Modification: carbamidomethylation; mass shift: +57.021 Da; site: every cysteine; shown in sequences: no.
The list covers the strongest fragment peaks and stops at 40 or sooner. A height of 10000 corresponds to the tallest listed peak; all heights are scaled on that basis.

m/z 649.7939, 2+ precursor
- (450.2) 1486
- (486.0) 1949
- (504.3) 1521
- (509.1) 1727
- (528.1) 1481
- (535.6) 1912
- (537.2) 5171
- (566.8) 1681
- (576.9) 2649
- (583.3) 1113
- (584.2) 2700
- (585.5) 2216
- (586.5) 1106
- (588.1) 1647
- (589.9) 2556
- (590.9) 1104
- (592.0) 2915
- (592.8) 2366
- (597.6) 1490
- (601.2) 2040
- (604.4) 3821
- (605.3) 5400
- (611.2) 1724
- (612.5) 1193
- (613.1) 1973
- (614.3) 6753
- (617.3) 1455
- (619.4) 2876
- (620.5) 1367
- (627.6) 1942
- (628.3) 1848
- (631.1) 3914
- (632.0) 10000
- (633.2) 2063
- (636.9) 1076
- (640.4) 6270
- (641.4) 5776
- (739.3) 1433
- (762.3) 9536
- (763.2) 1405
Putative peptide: DINGHPASECAK (confidence 90%)
Formula: C52H83N17O20S | Theoretical neutral mass: 1297.5721 Da | Organism: Mus musculus | Order taken from the database: D1-H5, P6-K12
Annotation:
- 762.3: y7
- 537.2: b5
- 509.1: a5
- 617.3: b6-NH3
- 763.2: y7 M+1

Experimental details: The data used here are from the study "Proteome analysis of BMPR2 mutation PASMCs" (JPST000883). The sample comes from Mus musculus. Recorded for this sample: material: pulmonary artery smooth muscle cells; genotype: BMPR2 mutant, PERK conditional knockout; treatment: hypoxia. Proteins were digested with trypsin. What were the spectra measured on? Orbitrap Fusion ETD. Fragments were measured at unit resolution, so match them within 0.5 m/z.